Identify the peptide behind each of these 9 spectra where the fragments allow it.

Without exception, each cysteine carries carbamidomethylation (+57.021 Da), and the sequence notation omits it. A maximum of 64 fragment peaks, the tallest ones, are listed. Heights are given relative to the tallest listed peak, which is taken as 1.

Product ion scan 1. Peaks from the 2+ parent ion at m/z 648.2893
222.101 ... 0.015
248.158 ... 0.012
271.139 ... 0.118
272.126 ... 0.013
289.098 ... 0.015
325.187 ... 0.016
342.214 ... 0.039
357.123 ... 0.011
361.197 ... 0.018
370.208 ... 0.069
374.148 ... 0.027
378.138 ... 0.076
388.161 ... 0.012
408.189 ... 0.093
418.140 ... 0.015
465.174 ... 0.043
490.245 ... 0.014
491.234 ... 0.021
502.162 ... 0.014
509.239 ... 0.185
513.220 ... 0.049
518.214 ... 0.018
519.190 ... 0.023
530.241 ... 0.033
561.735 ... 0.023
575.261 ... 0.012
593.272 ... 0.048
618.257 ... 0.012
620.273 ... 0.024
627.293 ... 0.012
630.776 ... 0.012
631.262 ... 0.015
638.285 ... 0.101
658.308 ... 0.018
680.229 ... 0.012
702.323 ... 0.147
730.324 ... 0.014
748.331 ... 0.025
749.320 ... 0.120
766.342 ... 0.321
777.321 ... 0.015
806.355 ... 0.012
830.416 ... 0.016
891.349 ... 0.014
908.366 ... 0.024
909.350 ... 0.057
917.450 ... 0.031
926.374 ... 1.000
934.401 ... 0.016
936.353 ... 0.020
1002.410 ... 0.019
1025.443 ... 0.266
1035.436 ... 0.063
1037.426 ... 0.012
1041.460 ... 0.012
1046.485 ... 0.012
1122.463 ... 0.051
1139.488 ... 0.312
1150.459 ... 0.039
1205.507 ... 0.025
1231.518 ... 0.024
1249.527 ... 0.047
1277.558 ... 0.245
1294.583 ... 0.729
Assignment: GVNVCQETCTK, 99%
Modified residues: only the fixed ones; Monoisotopic mass: 1294.5646 Da; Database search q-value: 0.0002; Protein match: Plasma kallikrein (KLKB1, P03952); Order not fixed by the main ion series: G1-V2, T10-K11
Explained peaks:
248.16 y2
271.14 b3
289.10 int. CQ
342.21 a4
370.21 b4
374.15 int. NVC
408.19 y3
418.14 int. CQE
491.23 y4-18
509.24 y4
513.22 y8^2
519.19 int. CQET
530.24 b5
561.74 y9-17^2
620.27 y5-18
638.29 y5
658.31 b6
748.33 y6-18
749.32 y6-17
766.34 y6
908.37 y7-18
909.35 y7-17
926.37 y7
1025.44 y8
1122.46 y9-17
1139.49 y9

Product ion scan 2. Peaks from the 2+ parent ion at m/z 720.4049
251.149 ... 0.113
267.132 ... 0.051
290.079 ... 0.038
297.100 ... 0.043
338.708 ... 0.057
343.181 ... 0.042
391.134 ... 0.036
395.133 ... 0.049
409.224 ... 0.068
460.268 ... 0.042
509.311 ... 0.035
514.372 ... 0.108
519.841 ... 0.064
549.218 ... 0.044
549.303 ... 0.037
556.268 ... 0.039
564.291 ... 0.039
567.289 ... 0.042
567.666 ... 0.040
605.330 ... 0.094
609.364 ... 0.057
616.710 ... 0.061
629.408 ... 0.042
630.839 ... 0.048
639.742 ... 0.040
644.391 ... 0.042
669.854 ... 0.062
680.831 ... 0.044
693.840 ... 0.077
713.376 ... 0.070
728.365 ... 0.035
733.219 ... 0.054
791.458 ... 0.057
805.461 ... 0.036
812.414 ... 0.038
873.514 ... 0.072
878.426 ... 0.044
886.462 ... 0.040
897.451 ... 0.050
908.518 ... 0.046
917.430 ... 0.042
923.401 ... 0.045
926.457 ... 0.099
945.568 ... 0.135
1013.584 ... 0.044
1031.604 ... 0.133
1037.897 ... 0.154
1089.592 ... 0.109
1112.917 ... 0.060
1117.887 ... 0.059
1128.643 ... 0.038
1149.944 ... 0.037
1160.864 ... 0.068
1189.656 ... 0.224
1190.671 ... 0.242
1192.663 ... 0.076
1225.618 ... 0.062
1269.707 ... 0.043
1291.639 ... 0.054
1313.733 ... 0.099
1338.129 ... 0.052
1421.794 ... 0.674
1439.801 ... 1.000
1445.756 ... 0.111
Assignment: HIGTSALMDLLLR, 45%; alternatively HIGTSAIMDLLLR, 45%
The I/L forms fit the peaks equally well.
Explained peaks, assuming the first:
251.15 b2
409.22 b4
514.37 y4
567.29 b6
629.41 y5
873.51 y7
926.46 b9
1013.58 y9-18
1031.60 y9
1189.66 y11
1439.80 p

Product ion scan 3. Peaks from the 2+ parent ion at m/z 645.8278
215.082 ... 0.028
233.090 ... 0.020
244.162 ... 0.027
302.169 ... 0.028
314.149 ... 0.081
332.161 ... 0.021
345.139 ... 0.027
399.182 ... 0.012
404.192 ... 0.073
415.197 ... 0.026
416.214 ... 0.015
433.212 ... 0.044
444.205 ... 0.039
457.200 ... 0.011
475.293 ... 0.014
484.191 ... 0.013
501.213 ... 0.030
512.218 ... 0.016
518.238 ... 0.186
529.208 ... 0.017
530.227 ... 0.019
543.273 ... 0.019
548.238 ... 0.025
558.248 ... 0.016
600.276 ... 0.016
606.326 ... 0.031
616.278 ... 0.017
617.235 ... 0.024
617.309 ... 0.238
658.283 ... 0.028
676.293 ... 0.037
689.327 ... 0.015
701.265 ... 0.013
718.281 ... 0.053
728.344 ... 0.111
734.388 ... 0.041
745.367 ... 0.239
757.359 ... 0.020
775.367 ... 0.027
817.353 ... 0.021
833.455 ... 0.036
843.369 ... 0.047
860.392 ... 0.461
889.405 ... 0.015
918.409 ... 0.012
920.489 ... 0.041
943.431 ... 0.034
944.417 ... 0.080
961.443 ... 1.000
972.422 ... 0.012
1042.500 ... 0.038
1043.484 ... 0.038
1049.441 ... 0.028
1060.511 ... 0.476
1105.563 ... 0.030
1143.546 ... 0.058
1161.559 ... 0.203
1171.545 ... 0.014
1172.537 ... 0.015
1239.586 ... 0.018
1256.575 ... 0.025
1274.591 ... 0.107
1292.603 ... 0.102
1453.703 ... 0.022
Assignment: GQGQSVQMSGAIK, 90%
Modified residues: none; Monoisotopic mass: 1289.6398 Da; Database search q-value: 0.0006; Protein match: TBC1 domain family member 5 (TBC1D5, Q92609); Order not fixed by the main ion series: G3-Q4, S9-K13
Explained peaks:
475.29 y5
606.33 y6
617.31 y12^2
734.39 y7
833.46 y8
920.49 y9
1105.56 y11

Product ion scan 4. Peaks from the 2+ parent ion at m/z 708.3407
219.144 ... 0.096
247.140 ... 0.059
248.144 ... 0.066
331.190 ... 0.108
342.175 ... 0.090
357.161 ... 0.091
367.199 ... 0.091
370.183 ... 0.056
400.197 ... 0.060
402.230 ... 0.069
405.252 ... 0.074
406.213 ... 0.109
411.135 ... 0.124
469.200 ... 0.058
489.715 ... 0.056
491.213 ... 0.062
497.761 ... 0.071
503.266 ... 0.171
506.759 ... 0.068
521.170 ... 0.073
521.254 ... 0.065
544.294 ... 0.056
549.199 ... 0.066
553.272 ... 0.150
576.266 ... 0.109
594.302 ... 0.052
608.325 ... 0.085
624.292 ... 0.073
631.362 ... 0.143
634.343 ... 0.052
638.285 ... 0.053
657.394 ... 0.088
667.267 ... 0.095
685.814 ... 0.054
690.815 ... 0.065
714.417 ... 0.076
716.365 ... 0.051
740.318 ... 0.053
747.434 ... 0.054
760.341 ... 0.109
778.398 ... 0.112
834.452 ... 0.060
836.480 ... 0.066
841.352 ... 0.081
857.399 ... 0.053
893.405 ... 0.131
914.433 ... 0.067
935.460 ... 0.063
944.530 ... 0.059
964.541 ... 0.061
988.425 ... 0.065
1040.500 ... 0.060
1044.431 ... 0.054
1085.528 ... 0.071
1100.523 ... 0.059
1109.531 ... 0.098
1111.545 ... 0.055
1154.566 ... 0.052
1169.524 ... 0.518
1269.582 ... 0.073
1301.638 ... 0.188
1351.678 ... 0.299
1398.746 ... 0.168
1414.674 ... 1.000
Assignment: FVEFDM(+15.99)KPVCK, 99%
Modified residues: oxidation on M6; Monoisotopic mass: 1414.6625 Da; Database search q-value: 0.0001; Order not fixed by the main ion series: F1-V2
Explained peaks:
247.14 b2
357.16 int. PVC
406.21 y3
491.21 int. VEFD
503.27 y4
576.27 y9-18^2
631.36 y5
638.29 b5
778.40 y6
893.41 y7
1040.50 y8
1109.53 b9
1169.52 y9
1269.58 b10

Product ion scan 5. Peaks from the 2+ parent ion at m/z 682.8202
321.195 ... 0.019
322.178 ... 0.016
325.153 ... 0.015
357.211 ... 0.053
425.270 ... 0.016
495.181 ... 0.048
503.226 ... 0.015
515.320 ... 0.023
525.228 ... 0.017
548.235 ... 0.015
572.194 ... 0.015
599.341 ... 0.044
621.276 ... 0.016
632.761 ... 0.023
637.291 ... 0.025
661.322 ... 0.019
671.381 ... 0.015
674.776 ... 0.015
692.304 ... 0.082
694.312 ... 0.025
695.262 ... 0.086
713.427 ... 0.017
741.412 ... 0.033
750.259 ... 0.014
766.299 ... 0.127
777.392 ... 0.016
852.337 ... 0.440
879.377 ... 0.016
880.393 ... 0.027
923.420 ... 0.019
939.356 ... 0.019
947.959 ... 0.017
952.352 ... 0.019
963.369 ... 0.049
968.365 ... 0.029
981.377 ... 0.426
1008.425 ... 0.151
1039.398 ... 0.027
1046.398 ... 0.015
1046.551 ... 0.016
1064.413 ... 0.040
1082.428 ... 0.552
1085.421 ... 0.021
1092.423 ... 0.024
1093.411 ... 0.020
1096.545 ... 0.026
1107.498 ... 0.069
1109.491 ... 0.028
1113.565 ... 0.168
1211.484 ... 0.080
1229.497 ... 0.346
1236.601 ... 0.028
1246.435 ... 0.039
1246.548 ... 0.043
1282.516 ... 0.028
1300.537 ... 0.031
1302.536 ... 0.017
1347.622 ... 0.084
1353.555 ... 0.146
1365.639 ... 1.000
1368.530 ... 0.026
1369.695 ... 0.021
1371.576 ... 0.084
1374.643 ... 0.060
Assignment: EKVELAAECCR, 90%
Modified residues: only the fixed ones; Monoisotopic mass: 1363.6224 Da; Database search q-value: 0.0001; Protein match: Rho guanine nucleotide exchange factor 1 (ARHGEF1, Q92888); Order not fixed by the main ion series: E1-K2, C9-R11
Explained peaks:
357.21 b3
495.18 y3
599.34 b5
695.26 y5
741.41 b7
766.30 y6
879.38 y7
1008.43 y8
1107.50 y9

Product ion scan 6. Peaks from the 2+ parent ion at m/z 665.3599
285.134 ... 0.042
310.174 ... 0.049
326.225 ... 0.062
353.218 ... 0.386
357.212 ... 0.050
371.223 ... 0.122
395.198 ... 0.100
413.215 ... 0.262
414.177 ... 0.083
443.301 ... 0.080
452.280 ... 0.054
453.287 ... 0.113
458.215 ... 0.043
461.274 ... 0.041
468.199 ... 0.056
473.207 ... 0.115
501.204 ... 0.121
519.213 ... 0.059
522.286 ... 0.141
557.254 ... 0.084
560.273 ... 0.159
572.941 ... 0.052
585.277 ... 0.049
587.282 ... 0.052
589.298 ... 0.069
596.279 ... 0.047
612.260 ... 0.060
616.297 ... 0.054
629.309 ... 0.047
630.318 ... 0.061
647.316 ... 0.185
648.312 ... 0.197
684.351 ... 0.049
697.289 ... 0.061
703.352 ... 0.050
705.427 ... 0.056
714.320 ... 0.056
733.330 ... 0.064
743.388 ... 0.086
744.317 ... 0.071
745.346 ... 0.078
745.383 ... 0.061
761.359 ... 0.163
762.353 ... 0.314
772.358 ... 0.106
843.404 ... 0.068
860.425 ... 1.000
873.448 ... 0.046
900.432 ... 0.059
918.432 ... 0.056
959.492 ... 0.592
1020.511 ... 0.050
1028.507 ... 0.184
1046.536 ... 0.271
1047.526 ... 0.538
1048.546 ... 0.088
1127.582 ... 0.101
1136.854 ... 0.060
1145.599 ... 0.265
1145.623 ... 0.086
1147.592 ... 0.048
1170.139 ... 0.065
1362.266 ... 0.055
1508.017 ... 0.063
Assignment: ALVSVVNSFHEK, 99%
Modified residues: none; Monoisotopic mass: 1328.7089 Da; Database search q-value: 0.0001; Protein match: Nesprin-1 (SYNE1, Q8NF91); Order not fixed by the main ion series: A1-L2, H10-K12
Explained peaks:
285.13 int. FH
353.22 b4-18
371.22 b4
395.20 y3-18
413.22 y3
414.18 int. FHE
452.28 b5-18
560.27 y4
629.31 y5-18
647.32 y5
761.36 y6
843.40 y7-17
860.43 y7
959.49 y8
1028.51 y9-18
1046.54 y9
1127.58 y10-18
1145.60 y10

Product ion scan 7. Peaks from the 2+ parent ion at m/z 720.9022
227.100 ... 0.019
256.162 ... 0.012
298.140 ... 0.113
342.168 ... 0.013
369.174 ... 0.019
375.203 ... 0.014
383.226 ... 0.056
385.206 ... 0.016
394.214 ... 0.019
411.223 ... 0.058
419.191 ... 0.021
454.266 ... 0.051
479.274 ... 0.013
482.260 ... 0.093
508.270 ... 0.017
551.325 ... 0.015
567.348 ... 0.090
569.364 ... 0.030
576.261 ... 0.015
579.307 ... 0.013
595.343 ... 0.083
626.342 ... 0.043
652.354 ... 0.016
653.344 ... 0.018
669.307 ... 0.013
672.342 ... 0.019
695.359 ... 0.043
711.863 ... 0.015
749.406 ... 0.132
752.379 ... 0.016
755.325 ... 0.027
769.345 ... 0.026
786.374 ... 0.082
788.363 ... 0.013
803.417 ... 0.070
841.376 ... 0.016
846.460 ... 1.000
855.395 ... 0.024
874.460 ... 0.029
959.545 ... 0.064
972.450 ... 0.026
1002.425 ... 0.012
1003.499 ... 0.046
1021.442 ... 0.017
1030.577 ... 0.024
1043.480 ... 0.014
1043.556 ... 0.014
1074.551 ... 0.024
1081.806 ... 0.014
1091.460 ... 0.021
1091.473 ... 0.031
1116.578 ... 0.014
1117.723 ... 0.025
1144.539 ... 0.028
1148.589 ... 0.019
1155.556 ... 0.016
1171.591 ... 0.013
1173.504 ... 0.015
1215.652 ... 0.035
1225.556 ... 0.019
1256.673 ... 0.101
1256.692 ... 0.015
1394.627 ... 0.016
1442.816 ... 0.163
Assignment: ALPEALPPPATAHR, 90%
Modified residues: none; Monoisotopic mass: 1439.7885 Da; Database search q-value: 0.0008; Protein match: Rho guanine nucleotide exchange factor 17 (ARHGEF17, Q96PE2); Order not fixed by the main ion series: A1-L2, P3-E4, P9-R14
Explained peaks:
298.14 int. PEA
375.20 y7^2
383.23 a4
411.22 b4
454.27 a5
482.26 b5
567.35 a6
595.34 b6
652.35 y6
749.41 y7
846.46 y8
959.55 y9
1030.58 y10
1256.67 y12

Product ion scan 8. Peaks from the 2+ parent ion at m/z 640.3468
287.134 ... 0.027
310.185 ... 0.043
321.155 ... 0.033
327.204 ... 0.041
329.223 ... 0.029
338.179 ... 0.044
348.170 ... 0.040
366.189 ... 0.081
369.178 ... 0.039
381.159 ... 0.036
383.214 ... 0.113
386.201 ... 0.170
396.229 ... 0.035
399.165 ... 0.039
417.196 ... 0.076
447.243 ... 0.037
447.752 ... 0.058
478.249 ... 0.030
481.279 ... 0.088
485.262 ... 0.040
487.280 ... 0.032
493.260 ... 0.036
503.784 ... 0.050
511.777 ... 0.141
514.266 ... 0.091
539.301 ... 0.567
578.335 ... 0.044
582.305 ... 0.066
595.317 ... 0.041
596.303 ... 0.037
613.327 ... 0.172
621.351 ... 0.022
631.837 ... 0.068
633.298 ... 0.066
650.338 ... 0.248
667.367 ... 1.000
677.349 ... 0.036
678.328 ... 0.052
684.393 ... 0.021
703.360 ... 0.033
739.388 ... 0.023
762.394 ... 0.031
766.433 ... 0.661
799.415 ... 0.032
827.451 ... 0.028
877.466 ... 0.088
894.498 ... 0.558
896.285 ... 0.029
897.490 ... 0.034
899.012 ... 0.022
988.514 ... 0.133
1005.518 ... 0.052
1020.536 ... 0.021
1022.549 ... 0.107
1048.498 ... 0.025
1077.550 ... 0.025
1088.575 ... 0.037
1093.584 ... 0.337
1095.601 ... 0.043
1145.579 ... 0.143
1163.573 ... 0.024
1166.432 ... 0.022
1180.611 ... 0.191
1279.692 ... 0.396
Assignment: VSAQQVQGVHAR, 99%
Modified residues: none; Monoisotopic mass: 1278.6793 Da; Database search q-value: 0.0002; Protein match: Secreted phosphoprotein 24 (SPP2, Q13103); Order not fixed by the main ion series: G8-V9, H10-R12
Explained peaks:
287.13 int. SAQ
366.19 y3-17
369.18 b4-17
383.21 y3
386.20 b4
447.75 y8^2
511.78 y9^2
514.27 b5
539.30 y5
582.31 y11-17^2
595.32 b6-18
596.30 b6-17
613.33 b6
631.84 p-17^2
650.34 y6-17
667.37 y6
766.43 y7
877.47 y8-17
894.50 y8
897.49 b9
1005.52 y9-17
1022.55 y9
1093.58 y10
1163.57 y11-17
1180.61 y11
1279.69 p

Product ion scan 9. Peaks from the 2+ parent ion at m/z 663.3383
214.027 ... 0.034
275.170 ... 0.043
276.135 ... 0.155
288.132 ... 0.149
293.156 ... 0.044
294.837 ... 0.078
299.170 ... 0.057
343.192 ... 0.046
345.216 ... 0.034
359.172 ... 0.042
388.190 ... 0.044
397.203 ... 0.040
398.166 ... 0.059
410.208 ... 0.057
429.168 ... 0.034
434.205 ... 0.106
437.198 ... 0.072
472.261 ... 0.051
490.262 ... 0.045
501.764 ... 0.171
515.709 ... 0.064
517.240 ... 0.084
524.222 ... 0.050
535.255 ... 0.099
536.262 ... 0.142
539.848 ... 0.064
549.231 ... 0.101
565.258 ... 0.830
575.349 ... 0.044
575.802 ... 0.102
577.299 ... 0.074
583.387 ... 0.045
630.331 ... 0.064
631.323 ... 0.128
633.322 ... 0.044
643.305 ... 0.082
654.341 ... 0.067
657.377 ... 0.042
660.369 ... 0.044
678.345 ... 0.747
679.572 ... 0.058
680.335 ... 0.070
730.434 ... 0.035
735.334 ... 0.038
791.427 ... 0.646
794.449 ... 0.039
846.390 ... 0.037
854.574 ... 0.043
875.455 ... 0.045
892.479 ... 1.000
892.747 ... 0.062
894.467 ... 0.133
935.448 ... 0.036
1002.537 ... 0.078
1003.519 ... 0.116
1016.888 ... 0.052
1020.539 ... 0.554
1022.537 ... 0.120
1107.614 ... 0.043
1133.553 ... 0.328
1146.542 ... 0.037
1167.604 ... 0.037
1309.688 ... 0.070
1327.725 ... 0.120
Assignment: ASFQTLIQMMR, 99%
Modified residues: none; Monoisotopic mass: 1324.6632 Da; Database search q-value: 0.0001; Protein match: Inositol 1,4,5-trisphosphate-gated calcium channel ITPR1 (ITPR1, Q14643); Order not fixed by the main ion series: A1-S2, M9-R11
Explained peaks:
276.14 int. FQ
288.13 b3-18
434.21 b4
437.20 y3
501.76 y8-18^2
517.24 b5-18
535.26 b5
565.26 y4
575.80 y9-17^2
630.33 b6-18
654.34 p-18^2
678.35 y5
791.43 y6
875.46 y7-17
892.48 y7
1002.54 y8-18
1003.52 y8-17
1020.54 y8
1133.55 b10-18
1167.60 y9

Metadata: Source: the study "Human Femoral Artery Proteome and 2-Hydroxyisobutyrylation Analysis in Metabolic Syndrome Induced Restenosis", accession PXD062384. The biological material was derived from Homo sapiens. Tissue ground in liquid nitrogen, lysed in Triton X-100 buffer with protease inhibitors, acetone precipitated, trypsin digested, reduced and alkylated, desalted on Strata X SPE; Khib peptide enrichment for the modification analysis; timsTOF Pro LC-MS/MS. Digestion protease: trypsin. The measurements were made on timsTOF Pro. The peak lists were processed by MaxQuant, which moves fragments of known charge to their 1+ m/z.